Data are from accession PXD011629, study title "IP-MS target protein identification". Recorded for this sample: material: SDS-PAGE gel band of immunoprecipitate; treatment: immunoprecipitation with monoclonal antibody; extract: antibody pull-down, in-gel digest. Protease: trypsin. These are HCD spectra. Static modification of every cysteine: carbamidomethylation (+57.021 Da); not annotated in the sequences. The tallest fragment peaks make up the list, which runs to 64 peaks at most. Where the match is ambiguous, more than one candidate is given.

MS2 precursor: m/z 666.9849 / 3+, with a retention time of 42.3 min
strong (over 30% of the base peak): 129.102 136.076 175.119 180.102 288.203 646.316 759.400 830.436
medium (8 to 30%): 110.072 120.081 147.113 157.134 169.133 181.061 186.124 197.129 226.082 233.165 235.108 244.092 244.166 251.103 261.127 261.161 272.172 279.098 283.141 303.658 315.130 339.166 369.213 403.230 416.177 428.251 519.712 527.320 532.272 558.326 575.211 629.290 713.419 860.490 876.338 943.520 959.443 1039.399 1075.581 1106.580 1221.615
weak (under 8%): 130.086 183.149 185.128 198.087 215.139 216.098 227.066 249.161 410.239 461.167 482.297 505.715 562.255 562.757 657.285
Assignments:
* 136.076 = immonium Y
* 157.134 = internal-IA-CO
* 175.119 = y1
* 185.128 = internal-IA
* 186.124 = internal-GK
* 216.098 = a2
* 226.082 = b2-H2O
* 227.066 = b2-NH3
* 235.108 = internal-AY
* 244.092 = b2
* 251.103 = internal-YD-CO
* 279.098 = internal-YD
* 288.203 = y2
* 315.130 = b3
* 403.230 = y3
* 416.177 = internal-DGKD
* 461.167 = b4-NH3
* 519.712 = b9-H2O++
* 532.272 = y4
* 575.211 = b5-H2O
* 629.290 = y5-NH3
* 646.316 = y5
* 759.400 = y6
* 830.436 = y7
* 876.338 = b8-NH3
* 943.520 = y8
* 1039.399 = b9-NH3
* 1106.580 = y9
* 1221.615 = y10
Sequence: QDAYDGKDYIALNEDLR 0.99
Modified residues: none; Formula: C86H131N23O32; Theoretical neutral mass: 1997.9330 Da; Mass error: -0.1 ppm; Explained intensity: 60%; Cleavages seen: 12 of 16; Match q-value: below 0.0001; Residues the ladder does not order: Q1-D2, Y4-K7